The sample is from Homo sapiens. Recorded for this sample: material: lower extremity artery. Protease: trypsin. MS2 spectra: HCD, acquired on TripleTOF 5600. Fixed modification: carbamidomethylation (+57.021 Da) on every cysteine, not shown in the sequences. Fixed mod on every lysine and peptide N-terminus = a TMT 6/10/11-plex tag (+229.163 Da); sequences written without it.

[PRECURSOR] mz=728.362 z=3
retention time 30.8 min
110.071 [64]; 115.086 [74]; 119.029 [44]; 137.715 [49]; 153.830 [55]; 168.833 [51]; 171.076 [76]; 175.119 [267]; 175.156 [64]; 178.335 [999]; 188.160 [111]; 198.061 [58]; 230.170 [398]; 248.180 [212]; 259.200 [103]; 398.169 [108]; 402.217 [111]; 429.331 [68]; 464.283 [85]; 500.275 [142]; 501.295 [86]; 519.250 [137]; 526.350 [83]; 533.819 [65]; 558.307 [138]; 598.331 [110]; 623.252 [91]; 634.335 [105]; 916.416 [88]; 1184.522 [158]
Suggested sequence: GDVGIRGDPGNPGQDSQER (prob. 90%)
Modified residues: only the fixed ones
Elemental formula: C85[13C]4H144N29[15N]O34
Calculated monoisotopic mass: 2182.0566 Da
Intensity explained: 42%
From protein: Collagen alpha-3(VI) chain (COL6A3, P12111)
Neutral mass: 2182.064 Da
Labelled peaks: tag ion 230.17, y1 175.12, y11 1184.52, b8++ 500.28, b4 558.31, y4 519.25, b2 402.22, PGQD internal 398.17, b11++ 634.34, a1 259.20, y8 916.42